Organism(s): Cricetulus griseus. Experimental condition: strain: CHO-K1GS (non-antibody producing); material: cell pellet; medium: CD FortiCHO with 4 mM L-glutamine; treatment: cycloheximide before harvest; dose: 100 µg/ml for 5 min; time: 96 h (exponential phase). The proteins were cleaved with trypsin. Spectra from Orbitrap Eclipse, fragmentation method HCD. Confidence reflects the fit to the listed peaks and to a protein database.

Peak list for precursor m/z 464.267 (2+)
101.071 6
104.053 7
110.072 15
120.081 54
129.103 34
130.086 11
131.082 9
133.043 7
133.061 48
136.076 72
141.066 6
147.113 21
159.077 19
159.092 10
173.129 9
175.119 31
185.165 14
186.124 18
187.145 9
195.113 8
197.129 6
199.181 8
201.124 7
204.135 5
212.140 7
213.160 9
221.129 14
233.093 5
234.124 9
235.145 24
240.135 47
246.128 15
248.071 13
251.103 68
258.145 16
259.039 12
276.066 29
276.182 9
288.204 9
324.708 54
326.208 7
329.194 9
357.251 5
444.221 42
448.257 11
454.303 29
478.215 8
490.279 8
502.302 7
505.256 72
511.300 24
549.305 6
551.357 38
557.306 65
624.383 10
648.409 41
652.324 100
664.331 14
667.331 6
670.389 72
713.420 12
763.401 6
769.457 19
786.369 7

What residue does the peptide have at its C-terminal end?
R, that is, arginine.

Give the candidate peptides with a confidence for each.
- GTVLLS[Formyl]GPR | high, 90%

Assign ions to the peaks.
175.12  y1
329.19  y3
444.22  y4
557.31  y5
670.39  y6
769.46  y7
159.08  b2
258.15  b3
141.07  b2-18
240.14  b3-18
131.08  a2

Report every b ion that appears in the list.
b2 and b3.

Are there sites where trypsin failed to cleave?
No missed cleavages.

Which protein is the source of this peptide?
60S ribosomal protein L18 isoform X2 (Rpl18, A0A9J7JUB5), residues 135 to 143; it is shared, with other genes numbering 6.